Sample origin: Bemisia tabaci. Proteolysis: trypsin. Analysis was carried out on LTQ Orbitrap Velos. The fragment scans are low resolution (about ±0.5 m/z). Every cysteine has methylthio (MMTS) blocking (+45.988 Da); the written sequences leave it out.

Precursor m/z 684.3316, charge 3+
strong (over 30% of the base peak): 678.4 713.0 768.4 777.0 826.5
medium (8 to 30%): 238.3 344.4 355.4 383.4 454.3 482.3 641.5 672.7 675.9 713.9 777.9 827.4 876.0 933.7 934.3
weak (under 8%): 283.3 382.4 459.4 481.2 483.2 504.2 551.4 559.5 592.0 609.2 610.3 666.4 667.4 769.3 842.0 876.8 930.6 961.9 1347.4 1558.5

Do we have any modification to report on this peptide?
No modifications to list.

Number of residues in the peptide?
It contains 19 residues.

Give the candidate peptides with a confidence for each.
1. QGDVVQGSYSLTEPDGSRR | 99%

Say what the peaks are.
238.3: y4(2+)
344.4: y6(2+) or y9(3+)
481.2: b5-H2O
482.3: b5-NH3
483.2: b5-NH3+i
666.4: b7-H2O
678.4: p-H2O(3+)
713.0: y13(2+)
777.0: y14(2+)
826.5: y15(2+)
876.0: y16(2+)
933.7: y17(2+)
934.3: b9
961.9: y18(2+)

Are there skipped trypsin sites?
The number of missed sites is 1: after R18.

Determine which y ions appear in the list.
y4, y13, y14, y15, y16, y17 and y18.